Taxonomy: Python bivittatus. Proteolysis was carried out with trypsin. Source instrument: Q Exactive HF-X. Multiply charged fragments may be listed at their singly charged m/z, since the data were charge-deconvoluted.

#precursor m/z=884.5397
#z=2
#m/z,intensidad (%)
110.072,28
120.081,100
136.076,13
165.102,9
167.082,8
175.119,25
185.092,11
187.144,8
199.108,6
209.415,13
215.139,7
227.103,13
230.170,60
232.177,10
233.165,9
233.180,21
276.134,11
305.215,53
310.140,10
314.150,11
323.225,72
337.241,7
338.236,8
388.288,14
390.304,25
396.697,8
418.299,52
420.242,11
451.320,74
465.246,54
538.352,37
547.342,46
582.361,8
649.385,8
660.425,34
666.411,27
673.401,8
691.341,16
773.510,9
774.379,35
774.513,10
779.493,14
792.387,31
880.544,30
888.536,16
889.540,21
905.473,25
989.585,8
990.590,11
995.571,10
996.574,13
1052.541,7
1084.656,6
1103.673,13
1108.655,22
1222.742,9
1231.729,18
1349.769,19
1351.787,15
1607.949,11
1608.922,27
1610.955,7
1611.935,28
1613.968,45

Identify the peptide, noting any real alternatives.
[+304.2071]-IEILDTLQSK[+304.2071]
Assignment confidence: 99%
Other possibilities: nothing close

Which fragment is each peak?
y_1+ = 451.320; intact tag = 305.215; b_1+ = 418.299; b_2+ = 547.342; y_2+ = 538.352; b_3+ = 660.425; y_5+ = 880.544; y_3+ = 666.411; a_1+ = 390.304; y_7+ = 1108.655; b_5+ = 888.536; y_4+ = 779.493; y_6+ = 995.571; b_4+ = 773.510; y_3-NH3+ = 649.385; b_6+ = 989.585; b_7-H2O+ = 1084.656

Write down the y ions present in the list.
y1, y2, y3, y4, y5, y6 and y7.

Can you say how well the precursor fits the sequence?
theoretical_mz=884.5392; error=+0.5 ppm.